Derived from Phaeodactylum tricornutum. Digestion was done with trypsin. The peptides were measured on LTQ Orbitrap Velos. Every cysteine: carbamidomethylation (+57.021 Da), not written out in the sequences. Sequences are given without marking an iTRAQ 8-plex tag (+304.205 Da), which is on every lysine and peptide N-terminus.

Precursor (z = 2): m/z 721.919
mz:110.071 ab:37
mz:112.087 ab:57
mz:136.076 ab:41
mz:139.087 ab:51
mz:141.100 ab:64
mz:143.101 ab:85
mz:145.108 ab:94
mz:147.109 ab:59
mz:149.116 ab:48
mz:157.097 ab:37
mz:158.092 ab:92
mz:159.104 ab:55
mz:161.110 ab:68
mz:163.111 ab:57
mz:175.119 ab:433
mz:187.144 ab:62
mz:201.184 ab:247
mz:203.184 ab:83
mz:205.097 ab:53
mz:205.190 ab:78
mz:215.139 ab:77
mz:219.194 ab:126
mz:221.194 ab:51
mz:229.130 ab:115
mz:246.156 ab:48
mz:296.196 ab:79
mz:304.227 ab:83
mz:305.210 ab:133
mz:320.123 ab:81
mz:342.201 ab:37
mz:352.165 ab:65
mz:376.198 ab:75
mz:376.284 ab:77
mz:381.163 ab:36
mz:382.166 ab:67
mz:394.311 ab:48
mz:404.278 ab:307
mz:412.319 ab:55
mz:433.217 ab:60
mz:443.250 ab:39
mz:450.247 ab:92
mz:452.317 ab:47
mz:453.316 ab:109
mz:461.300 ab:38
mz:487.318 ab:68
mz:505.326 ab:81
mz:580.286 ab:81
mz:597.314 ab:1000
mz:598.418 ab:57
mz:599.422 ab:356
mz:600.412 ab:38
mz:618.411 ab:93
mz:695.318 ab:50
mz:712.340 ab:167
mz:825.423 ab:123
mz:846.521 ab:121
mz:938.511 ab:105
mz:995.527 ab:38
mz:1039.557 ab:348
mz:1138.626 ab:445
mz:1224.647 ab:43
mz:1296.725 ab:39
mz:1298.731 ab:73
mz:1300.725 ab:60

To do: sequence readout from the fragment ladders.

The precursor has m/z 721.919 and charge 2+, which gives a neutral mass of 1441.823 Da.

From the C-terminus, the y series, with water plus one proton (19.018) as its origin:
y1 175.119: +156.101 = R
y2 246.156: +71.037 = A
y4 450.247: +204.091 = perhaps F + G (order unknown)
y5 597.314: +147.067 = F
y6 712.340: +115.026 = D
y7 825.423: +113.083 = L/I
y8 938.511: +113.088 = L/I
y9 1039.557: +101.046 = T
From the last y ion to the whole peptide (MH+): 403.27 = V with the terminal +304.21

The b ladder begins at 1.007 (a proton) and is read from the N-terminus:
b1 404.278: +403.271 = V with the terminal +304.21
b2 505.326: +101.048 = T
b3 618.411: +113.085 = L/I
b5 846.521: +228.110 = perhaps D + L/I, or E + V, or M + P (order unknown)

These steps get as far as VTLLDF(204.091 Da)AR, leaving the gaps open. Leu and Ile weigh the same, so both are written L.

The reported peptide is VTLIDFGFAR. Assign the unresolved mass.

204.091: GF, 204.090 by calculation
Peptide mass: 1441.824 Da (calculated).

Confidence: 0.99
Assignments: [(112.087, "Imm-R-NH3"), (158.092, "y1-NH3"), (175.119, "y1"), (187.144, "TL-CO internal"), (205.097, "FG internal"), (215.139, "TL internal"), (229.130, "y2-NH3"), (246.156, "y2"), (305.210, "intact tag"), (320.123, "DFG internal"), (342.201, "LID internal"), (352.165, "FGF internal"), (376.198, "y3-NH3"), (376.284, "a1"), (404.278, "b1"), (433.217, "y4-NH3"), (443.250, "TLID internal"), (450.247, "y4"), (487.318, "b2-H2O"), (505.326, "b2"), (580.286, "y5-NH3"), (597.314, "y5"), (618.411, "b3"), (695.318, "y6-NH3"), (712.340, "y6"), (825.423, "y7"), (846.521, "b5"), (938.511, "y8"), (1039.557, "y9")]